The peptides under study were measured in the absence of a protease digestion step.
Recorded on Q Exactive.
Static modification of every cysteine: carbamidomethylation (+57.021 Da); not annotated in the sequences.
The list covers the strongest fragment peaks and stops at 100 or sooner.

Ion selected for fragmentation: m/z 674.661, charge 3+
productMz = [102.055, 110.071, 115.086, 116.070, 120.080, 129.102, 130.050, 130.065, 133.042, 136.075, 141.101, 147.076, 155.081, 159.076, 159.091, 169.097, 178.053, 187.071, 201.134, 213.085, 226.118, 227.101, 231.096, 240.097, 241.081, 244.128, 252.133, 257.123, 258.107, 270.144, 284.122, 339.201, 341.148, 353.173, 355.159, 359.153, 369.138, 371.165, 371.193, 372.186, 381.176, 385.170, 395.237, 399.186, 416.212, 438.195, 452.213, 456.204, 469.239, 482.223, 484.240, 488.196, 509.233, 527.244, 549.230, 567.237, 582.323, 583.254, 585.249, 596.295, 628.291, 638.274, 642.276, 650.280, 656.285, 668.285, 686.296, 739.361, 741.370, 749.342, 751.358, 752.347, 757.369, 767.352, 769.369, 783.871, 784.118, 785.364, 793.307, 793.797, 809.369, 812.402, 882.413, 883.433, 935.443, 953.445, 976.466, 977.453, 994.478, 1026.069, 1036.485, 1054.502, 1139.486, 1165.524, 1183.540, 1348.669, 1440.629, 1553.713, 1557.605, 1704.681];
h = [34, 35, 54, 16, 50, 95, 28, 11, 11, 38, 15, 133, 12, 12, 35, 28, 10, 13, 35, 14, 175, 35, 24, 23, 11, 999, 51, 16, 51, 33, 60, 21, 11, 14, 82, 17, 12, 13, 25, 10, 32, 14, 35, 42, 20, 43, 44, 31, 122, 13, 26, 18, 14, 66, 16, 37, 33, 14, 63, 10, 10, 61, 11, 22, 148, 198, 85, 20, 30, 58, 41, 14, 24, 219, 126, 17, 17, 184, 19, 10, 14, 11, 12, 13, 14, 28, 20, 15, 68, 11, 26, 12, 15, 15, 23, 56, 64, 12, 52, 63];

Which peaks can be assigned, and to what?
147.076 = y1 +Q; 244.128 = y2 +P; 372.186 = y3 +Q; 469.239 = y4 +P; 582.323 = y5 +L; 155.081 = b2 +PG; 284.122 = b3 +E; 355.159 = b4 +A; 456.204 = b5 +T; 585.249 = b6 +E; 686.296 = b7 +T; 785.364 = b8 +V; 882.413 = b9 +P; 953.445 = b10 +A; 1054.502 = b11 +T; 1183.540 = b12 +E; 1440.629 = b14 +QE; 1553.713 = b15 +L; 130.050 = y1-NH3; 226.118 = y2-H2O; 227.101 = y2-NH3; 452.213 = y4-NH3; 438.195 = b5-H2O; 567.237 = b6-H2O; 668.285 = b7-H2O; 767.352 = b8-H2O; 935.443 = b10-H2O; 1036.485 = b11-H2O; 1165.524 = b12-H2O; 757.369 = a8; 141.101 = int(PA-CO); 159.076 = int(GE-CO); 169.097 = int(PA); 187.071 = int(GE); 213.085 = int(TE-H2O); 231.096 = int(TE); 240.097 = int(EQ-H2O); 252.133 = int(PAT-H2O); 258.107 = int(EQ); 270.144 = int(PAT); 339.201 = int(LPQ); 359.153 = int(TEQ); 371.193 = int(QEL); 399.186 = int(PATE); 488.196 = int(TEQE); 527.244 = int(PATEQ); 656.285 = int(PATEQE); 102.055 = immonium E

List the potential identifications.
PGEATETVPATEQELPQPQ (0.99)

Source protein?
Nascent polypeptide-associated complex subunit alpha (NACA, Q13765, Homo sapiens), residues 2 to 20 (other genes whose proteins hold it: 1).

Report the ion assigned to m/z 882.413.
mz=882.413; ion=b9; description=the first 9 residues (PGEATETVP), charge 1+

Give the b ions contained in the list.
b2, b3, b4, b5, b6, b7, b8, b9, b10, b11, b12, b14 and b15.